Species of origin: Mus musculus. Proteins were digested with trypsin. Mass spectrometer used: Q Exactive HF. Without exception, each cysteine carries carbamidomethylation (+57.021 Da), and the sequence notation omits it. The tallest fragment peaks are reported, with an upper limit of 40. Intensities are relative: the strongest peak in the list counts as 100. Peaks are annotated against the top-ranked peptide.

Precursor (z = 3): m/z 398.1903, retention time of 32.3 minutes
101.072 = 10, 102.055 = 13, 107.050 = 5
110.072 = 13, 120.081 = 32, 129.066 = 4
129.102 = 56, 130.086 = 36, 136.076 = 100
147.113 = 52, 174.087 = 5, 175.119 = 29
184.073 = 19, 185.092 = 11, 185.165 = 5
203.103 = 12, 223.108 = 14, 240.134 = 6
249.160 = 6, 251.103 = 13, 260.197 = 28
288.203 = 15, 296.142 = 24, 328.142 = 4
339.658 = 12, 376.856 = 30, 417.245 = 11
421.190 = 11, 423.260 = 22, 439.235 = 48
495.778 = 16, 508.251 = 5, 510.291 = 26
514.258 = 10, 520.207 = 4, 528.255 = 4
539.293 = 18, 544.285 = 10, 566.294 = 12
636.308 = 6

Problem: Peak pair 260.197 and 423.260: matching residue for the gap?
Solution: Taking the difference yields 163.063, in agreement with tyrosine (Y), residue mass 163.063.

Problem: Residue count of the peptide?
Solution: 9 amino acid residues.

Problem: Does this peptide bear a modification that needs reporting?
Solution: Yes. On the peptide: oxidation on M1.

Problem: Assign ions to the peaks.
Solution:
147.113 → y1
260.197 → y2
423.260 → y3
510.291 → y4
520.207 → b4
129.102 → y1-H2O
130.086 → y1-NH3
514.258 → y8-H2O²⁺
376.856 → prec-CH4SO³⁺
102.055 → Imm-E
136.076 → Imm-Y

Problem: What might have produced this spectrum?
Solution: M(ox)EKDYSYLK, probability 99%